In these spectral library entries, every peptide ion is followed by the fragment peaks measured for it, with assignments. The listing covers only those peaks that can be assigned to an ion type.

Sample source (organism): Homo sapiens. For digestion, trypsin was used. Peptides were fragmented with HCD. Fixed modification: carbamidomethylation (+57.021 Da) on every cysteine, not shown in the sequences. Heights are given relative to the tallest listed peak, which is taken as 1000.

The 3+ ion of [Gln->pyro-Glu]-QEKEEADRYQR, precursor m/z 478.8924
m=101.071 h=129 (Q immonium)
m=102.055 h=372 (E immonium)
m=112.087 h=126 (R-NH3 immonium)
m=136.076 h=163 (Y immonium)
m=158.092 h=105 (y1-NH3)
m=175.119 h=479 (y1)
m=213.086 h=207 (a2)
m=241.082 h=145 (b2)
m=311.674 h=523 (y4++)
m=398.866 h=225 (y9+++)
m=404.707 h=480 (y6++)
m=460.223 h=118 (y7-H2O++)
m=460.724 h=134 (y7-H2O++ M+1)
m=466.241 h=58 (y3)
m=469.228 h=713 (y7++)
m=472.889 h=347 (precursor-H2O+++)
m=498.218 h=137 (b4)
m=524.744 h=256 (y8-H2O++)
m=533.749 h=1000 (y8++)
m=597.796 h=319 (y9++)
m=791.375 h=48 (y6-NH3)
How sure: 0.99

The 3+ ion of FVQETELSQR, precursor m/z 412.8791
m=120.081 h=351 (F immonium)
m=158.093 h=38 (y1-NH3)
m=175.119 h=296 (y1)
m=183.113 h=33 (internal-LS-H2O)
m=201.123 h=32 (internal-LS)
m=213.087 h=59 (internal-ET-H2O)
m=216.098 h=48 (internal-SQ)
m=219.149 h=227 (a2)
m=228.134 h=45 (internal-VQ)
m=231.096 h=40 (internal-ET)
m=240.097 h=50 (internal-QE-H2O)
m=247.144 h=98 (b2)
m=252.149 h=56 (y4++)
m=258.108 h=113 (internal-QE)
m=286.151 h=67 (y2-NH3)
m=303.177 h=129 (y2)
m=341.145 h=125 (internal-QET-H2O)
m=359.155 h=50 (internal-QET)
m=373.183 h=58 (y3-NH3)
m=375.202 h=136 (b3)
m=390.209 h=1000 (y3)
m=486.743 h=41 (y8-H2O++)
m=503.295 h=637 (y4)
m=504.242 h=51 (b4)
m=587.282 h=76 (b5-H2O)
m=605.290 h=34 (b5)
m=614.325 h=117 (y5-H2O)
m=632.337 h=133 (y5)
m=716.321 h=42 (b6-H2O)
How sure: 0.99

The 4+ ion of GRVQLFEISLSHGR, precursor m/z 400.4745
m=101.072 h=25 (Q immonium)
m=102.056 h=52 (E immonium)
m=110.072 h=62 (H immonium)
m=120.081 h=1000 (F immonium)
m=173.129 h=155 (internal-IS-CO)
m=175.119 h=62 (y1)
m=185.104 h=45 (y3++)
m=197.104 h=60 (b2-NH3)
m=201.124 h=97 (internal-IS)
m=214.130 h=74 (b2)
m=215.139 h=246 (internal-EI-CO)
m=221.132 h=32 (b4++)
m=225.098 h=28 (internal-SH)
m=225.123 h=25 (internal-EI-H2O)
m=228.620 h=74 (y4++)
m=232.141 h=100 (y2)
m=243.134 h=32 (internal-EI)
m=249.124 h=148 (internal-FE-CO)
m=277.118 h=120 (internal-FE)
m=285.161 h=57 (y5++)
m=285.203 h=31 (a3)
m=313.198 h=55 (b3)
m=319.672 h=24 (y6-H2O++)
m=328.678 h=163 (y6++)
m=352.172 h=26 (y3-NH3)
m=369.200 h=112 (y3)
m=385.219 h=95 (y7++)
m=413.262 h=97 (a4)
m=440.735 h=155 (y8-H2O++)
m=441.257 h=380 (b4)
m=449.741 h=32 (y8++)
m=456.232 h=360 (y4)
m=526.346 h=278 (a5)
m=537.315 h=54 (b5-NH3)
m=554.341 h=297 (b5)
m=569.316 h=161 (y5)
m=638.338 h=26 (y6-H2O)
m=639.321 h=24 (y6-NH3)
m=656.348 h=516 (y6)
m=673.415 h=28 (a6)
m=701.411 h=46 (b6)
m=769.432 h=117 (y7)
m=830.452 h=30 (b7)
m=898.475 h=30 (y8)
How sure: 0.99

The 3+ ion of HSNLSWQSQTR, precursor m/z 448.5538
m=101.071 h=95 (Q immonium)
m=110.072 h=407 (H immonium)
m=158.092 h=65 (y1-NH3)
m=159.092 h=1000 (W immonium)
m=175.119 h=174 (y1)
m=202.083 h=36 (internal-SN)
m=216.098 h=62 (internal-QS)
m=225.098 h=189 (b2)
m=246.124 h=35 (internal-SW-CO)
m=256.108 h=38 (internal-SW-H2O)
m=259.140 h=74 (y2-NH3)
m=274.119 h=35 (internal-SW)
m=276.167 h=95 (y2)
m=301.156 h=57 (y5-H2O++)
m=321.131 h=68 (b3-H2O)
m=339.141 h=215 (b3)
m=354.166 h=33 (b6-H2O++)
m=387.199 h=65 (y3-NH3)
m=404.225 h=94 (y3)
m=424.230 h=105 (a4)
m=434.215 h=45 (b4-H2O)
m=452.225 h=325 (b4)
m=473.246 h=35 (y4-H2O)
m=474.231 h=33 (y4-NH3)
m=491.257 h=945 (y4)
m=511.262 h=30 (a5)
m=521.247 h=488 (b5-H2O)
m=539.257 h=314 (b5)
m=601.306 h=100 (y5-H2O)
m=602.289 h=352 (y5-NH3)
m=619.316 h=552 (y5)
m=725.337 h=44 (b6)
m=805.395 h=201 (y6)
How sure: 0.99

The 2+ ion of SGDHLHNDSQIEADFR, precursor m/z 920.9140
m=175.119 h=82 (y1)
m=223.154 h=15 (internal-HL-CO)
m=251.149 h=70 (internal-HL)
m=305.159 h=32 (y2-NH3)
m=322.186 h=1000 (y2)
m=367.134 h=13 (internal-HND)
m=369.150 h=168 (a4)
m=379.134 h=33 (b4-H2O)
m=397.145 h=314 (b4)
m=437.211 h=53 (y3)
m=482.235 h=208 (a5)
m=492.219 h=51 (b5-H2O)
m=508.250 h=123 (y4)
m=510.229 h=409 (b5)
m=546.229 h=13 (b10++)
m=619.290 h=91 (y5-H2O)
m=629.282 h=17 (b6-H2O)
m=637.290 h=71 (y5)
m=647.287 h=182 (b6)
m=666.298 h=40 (y11++)
m=722.839 h=17 (y12++)
m=750.374 h=42 (y6)
m=761.328 h=63 (b7)
m=782.369 h=43 (y13-H2O++)
m=791.370 h=180 (y13++)
m=848.888 h=17 (y14++)
m=876.354 h=108 (b8)
m=911.907 h=164 (precursor-H2O++)
m=912.401 h=312 (precursor-NH3++)
m=963.382 h=17 (b9)
m=965.463 h=190 (y8)
m=1063.471 h=14 (y9-NH3)
m=1073.423 h=16 (b10-H2O)
m=1080.494 h=108 (y9)
m=1091.451 h=33 (b10)
m=1176.528 h=13 (y10-H2O)
m=1177.512 h=16 (y10-NH3)
m=1187.501 h=15 (b11-NH3)
m=1194.534 h=314 (y10)
m=1204.536 h=43 (b11)
m=1314.576 h=38 (y11-NH3)
m=1331.592 h=489 (y11)
m=1404.612 h=28 (b13)
m=1444.678 h=125 (y12)
m=1501.610 h=17 (b14-H2O)
m=1502.614 h=44 (b14-NH3)
m=1519.633 h=236 (b14)
How sure: 0.99